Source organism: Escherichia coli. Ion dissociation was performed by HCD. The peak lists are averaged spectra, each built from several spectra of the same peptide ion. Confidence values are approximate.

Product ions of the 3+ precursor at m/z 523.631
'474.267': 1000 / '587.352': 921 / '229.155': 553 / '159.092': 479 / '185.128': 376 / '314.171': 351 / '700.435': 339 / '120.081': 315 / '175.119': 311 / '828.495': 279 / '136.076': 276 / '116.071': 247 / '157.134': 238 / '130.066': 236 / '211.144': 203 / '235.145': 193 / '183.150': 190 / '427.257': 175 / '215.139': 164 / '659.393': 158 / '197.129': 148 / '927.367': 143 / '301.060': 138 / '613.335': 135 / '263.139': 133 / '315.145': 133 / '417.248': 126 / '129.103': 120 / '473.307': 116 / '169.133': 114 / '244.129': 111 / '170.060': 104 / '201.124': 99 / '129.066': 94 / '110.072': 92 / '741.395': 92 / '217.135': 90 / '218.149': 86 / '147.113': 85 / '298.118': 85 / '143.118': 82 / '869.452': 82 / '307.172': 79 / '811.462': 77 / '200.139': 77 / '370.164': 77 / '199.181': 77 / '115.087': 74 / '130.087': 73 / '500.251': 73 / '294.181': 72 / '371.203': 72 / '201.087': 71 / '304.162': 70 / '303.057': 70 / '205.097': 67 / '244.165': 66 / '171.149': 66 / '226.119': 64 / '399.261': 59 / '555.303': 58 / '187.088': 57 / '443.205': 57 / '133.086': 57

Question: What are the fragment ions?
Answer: 175.119 y1 +R; 304.162 y2 +E; 417.248 y3 +L; 474.267 y4 +G; 587.352 y5 +L; 294.181 y5^2; 700.435 y6 +L; 828.495 y7 +Q; 185.128 b2 +LA; 314.171 b3 +E; 427.257 b4 +I; 613.335 b5 +W; 741.395 b6 +Q; 869.452 b7 +Q; 811.462 y7-17; 157.134 a2; 399.261 a4; 201.087 AE internal; 315.145 WQ internal; 443.205 WQQ internal; 500.251 AEIW internal; 159.092 W immonium

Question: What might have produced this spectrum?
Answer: LAEIWQQLLGLER
How sure: 0.99

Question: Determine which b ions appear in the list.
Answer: b2, b3, b4, b5, b6 and b7.

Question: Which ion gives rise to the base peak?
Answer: mz=474.267; ion=y4; description=the last 4 residues (GLER), charge 1+